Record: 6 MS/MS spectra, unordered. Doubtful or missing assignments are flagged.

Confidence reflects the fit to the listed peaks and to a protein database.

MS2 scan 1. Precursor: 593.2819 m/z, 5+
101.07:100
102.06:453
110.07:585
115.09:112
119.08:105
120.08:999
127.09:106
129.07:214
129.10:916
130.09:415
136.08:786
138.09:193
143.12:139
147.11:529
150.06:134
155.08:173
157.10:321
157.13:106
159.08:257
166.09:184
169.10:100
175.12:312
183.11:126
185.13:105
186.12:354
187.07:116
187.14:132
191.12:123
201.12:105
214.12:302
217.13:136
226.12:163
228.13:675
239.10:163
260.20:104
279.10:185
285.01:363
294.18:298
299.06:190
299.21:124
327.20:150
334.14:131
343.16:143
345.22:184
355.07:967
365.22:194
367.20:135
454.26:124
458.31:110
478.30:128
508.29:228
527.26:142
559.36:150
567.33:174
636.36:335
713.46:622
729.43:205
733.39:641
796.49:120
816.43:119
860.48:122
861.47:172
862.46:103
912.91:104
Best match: GTRPDTNEEIERHSSDEEPFSALAFK
Probability: 0.90
Other candidates: none found
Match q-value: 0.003; From protein: Elongation factor G (fusA, P80868)
Labelled peaks:
102.06 → imm(E)
110.07 → imm(H)
120.08 → imm(F)
129.10 → y1-H2O
130.09 → y1-NH3
147.11 → y1
159.08 → b2
183.11 → y3²⁺
294.18 → y2
365.22 → y3
478.30 → y4
527.26 → b5
912.91 → b16²⁺

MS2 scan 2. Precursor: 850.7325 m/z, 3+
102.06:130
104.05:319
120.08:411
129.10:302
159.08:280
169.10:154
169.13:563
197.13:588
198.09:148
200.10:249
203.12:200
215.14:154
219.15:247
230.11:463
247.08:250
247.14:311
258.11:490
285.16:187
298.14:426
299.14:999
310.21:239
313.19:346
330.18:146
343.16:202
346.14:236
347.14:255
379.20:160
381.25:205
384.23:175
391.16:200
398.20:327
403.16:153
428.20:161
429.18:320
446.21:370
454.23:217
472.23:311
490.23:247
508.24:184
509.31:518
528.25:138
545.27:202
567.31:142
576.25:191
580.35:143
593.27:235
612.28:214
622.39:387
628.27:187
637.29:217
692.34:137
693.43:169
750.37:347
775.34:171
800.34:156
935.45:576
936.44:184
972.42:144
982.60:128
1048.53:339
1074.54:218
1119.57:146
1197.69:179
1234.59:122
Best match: GAEITISASGADENDALNALEETMK
Probability: 0.90
Other candidates: none found
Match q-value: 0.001; From protein: Phosphocarrier protein HPr (ptsH, P08877)
Labelled peaks:
102.06 → imm(E)
104.05 → imm(M)
129.10 → y1-H2O
230.11 → a3
258.11 → b3
379.20 → y3
454.23 → b5-H2O
490.23 → y4-H2O
508.24 → y4
567.31 → b6-H2O
637.29 → y5
750.37 → y6
935.45 → y8
1048.53 → y9
1119.57 → y10
1234.59 → y11

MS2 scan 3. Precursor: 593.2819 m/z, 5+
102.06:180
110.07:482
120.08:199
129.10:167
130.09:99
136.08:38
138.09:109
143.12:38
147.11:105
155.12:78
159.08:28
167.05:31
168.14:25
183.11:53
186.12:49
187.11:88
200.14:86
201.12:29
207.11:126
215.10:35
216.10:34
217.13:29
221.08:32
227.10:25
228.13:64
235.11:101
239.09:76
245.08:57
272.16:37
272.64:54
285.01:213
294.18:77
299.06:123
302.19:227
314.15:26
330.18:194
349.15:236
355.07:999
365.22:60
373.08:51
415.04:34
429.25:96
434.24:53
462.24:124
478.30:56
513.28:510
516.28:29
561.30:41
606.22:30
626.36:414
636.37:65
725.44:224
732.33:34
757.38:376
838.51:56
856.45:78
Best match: GTRPDTNEEIERHSSDEEPFSALAFK
Probability: 0.60
Other candidates: none found
Labelled peaks:
102.06 → imm(E)
110.07 → imm(H)
120.08 → imm(F)
129.10 → y1-H2O
130.09 → y1-NH3
147.11 → y1
159.08 → b2
183.11 → y3²⁺
294.18 → y2
365.22 → y3
478.30 → y4
636.37 → y6

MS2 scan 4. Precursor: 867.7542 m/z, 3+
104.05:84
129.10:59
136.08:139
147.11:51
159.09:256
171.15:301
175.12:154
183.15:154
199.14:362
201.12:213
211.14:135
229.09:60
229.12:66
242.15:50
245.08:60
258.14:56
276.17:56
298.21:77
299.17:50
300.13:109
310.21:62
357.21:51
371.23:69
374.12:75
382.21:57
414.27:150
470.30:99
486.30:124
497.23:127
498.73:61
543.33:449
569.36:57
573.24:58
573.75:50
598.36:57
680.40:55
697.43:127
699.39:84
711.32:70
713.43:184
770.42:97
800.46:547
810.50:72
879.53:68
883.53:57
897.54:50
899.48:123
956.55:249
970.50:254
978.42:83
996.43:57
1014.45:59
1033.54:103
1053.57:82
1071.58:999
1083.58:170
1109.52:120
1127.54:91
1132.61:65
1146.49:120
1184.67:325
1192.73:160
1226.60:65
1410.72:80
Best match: M[+15.9949]VHNGIEYADMQLIAEAYTFLR
Probability: 0.85
Other candidates: none found
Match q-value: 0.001; From protein: 6-phosphogluconate dehydrogenase, NAD(+)-dependent, decarboxylating (gntZ, P12013)
Labelled peaks:
104.05 → imm(M)
136.08 → imm(Y)
175.12 → y1
573.75 → b10²⁺
699.39 → y5
770.42 → y6
899.48 → y7
970.50 → y8
1014.45 → b9-NH3
1083.58 → y9
1109.52 → y19²⁺
1146.49 → b10

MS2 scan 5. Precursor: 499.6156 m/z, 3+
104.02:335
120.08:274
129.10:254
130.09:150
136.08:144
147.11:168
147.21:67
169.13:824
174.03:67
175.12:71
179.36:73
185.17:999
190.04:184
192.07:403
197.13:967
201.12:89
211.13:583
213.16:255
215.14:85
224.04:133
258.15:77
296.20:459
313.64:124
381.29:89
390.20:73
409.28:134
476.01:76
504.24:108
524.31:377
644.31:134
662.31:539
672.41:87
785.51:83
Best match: VIPVVLDVGTNNEK
Probability: 0.90
Other candidates: none found
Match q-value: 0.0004; From protein: NAD-dependent malic enzyme 2 (maeA, P45868)
Labelled peaks:
129.10 → y1-H2O
130.09 → y1-NH3
147.11 → y1
185.17 → a2
213.16 → b2
258.15 → y2-H2O
296.20 → PVV internal
381.29 → a4
390.20 → y3
409.28 → b4
504.24 → y4
524.31 → PVVLD internal
644.31 → y6-H2O
662.31 → y6

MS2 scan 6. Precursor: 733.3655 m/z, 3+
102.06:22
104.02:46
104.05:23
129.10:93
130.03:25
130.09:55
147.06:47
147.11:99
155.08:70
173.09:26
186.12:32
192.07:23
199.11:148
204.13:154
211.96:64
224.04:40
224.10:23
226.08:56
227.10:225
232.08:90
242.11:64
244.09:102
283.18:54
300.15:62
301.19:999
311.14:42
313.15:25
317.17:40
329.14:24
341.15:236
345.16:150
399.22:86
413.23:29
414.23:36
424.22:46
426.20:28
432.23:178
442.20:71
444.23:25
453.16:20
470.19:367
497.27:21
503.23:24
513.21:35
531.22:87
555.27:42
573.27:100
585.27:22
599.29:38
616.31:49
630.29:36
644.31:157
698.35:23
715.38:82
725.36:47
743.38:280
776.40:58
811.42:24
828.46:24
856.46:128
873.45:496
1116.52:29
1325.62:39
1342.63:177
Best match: C[+71.0371]GIGEIVIPENEPGSSIMPGK
Probability: 0.90
Other candidates: none found
From protein: Fumarate hydratase class II (fumC, P07343)
Labelled peaks:
102.06 → imm(E)
104.05 → imm(M)
129.10 → y1-H2O
130.09 → y1-NH3
147.06 → a1
147.11 → y1
155.08 → PG internal
186.12 → y2-H2O
199.11 → PE-CO internal
204.13 → y2
224.10 → PGS-H2O internal
226.08 → EN-H2O internal
227.10 → PE internal
232.08 → b2
242.11 → PGS internal
244.09 → EN internal
283.18 → y3-H2O
300.15 → IGE internal
301.19 → y3
317.17 → a3
329.14 → PGSS internal
341.15 → PEN internal
345.16 → b3
399.22 → GEIV internal
432.23 → y4
470.19 → PENE internal
503.23 → a5
513.21 → b5-H2O
531.22 → b5
573.27 → PGSSIM internal
616.31 → a6
644.31 → b6
715.38 → a7
725.36 → b7-H2O
743.38 → b7
776.40 → y8
856.46 → b8
873.45 → y9
1342.63 → y13

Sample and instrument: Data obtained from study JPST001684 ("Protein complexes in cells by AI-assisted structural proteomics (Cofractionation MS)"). This sample is of Bacillus subtilis subsp. subtilis str. 168 origin. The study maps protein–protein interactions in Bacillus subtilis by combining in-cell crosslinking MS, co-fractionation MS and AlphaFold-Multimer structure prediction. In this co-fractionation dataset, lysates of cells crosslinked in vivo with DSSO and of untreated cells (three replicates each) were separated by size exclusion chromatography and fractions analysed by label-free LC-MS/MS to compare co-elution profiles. Protease used: trypsin. Instrument: Q Exactive.